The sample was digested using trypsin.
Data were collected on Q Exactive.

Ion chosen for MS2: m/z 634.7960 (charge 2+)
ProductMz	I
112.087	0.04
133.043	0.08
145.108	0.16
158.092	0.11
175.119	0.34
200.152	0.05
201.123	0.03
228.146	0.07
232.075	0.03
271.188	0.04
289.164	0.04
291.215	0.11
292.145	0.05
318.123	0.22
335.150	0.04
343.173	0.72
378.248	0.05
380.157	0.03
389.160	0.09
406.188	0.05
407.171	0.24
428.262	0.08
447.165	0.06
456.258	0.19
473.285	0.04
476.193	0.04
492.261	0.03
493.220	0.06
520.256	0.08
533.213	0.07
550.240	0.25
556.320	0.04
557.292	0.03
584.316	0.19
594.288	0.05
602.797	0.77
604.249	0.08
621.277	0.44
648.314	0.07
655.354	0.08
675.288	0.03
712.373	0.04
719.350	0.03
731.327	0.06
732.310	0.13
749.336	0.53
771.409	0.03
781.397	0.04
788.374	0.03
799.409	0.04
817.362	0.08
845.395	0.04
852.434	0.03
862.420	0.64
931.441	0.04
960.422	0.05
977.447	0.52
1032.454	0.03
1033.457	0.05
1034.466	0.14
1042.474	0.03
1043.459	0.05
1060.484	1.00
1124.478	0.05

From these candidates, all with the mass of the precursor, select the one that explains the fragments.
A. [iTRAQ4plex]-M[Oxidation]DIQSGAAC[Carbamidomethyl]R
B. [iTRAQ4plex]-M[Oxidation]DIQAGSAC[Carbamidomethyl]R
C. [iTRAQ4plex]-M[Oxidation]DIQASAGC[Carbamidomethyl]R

Option: B; peptide: [iTRAQ4plex]-M[Oxidation]DIQAGSAC[Carbamidomethyl]R. b and y ion matches: 11 for A, 14 for B and 12 for C.

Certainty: confident
Annotated peaks:
* 112.087 = imm. R-NH3
* 133.043 = imm. C(cam)
* 145.108 = tag ion
* 158.092 = y1-NH3
* 175.119 = y1
* 232.075 = internal AC[Carbamidomethyl]
* 292.145 = b1
* 318.123 = y2-NH3
* 335.150 = y2
* 343.173 = b2-CH4SO
* 389.160 = b2-H2O
* 406.188 = y3
* 407.171 = b2
* 456.258 = b3-CH4SO
* 476.193 = y4-NH3
* 492.261 = a3
* 493.220 = y4
* 520.256 = b3
* 533.213 = y5-NH3
* 550.240 = y5
* 584.316 = b4-CH4SO
* 602.797 = precursor-CH4SO(2+)
* 604.249 = y6-NH3
* 621.277 = y6
* 648.314 = b4
* 655.354 = b5-CH4SO
* 712.373 = b6-CH4SO
* 719.350 = b5
* 731.327 = y7-H2O
* 732.310 = y7-NH3
* 749.336 = y7
* 799.409 = b7-CH4SO
* 845.395 = b7-H2O
* 862.420 = y8
* 960.422 = y9-NH3
* 977.447 = y9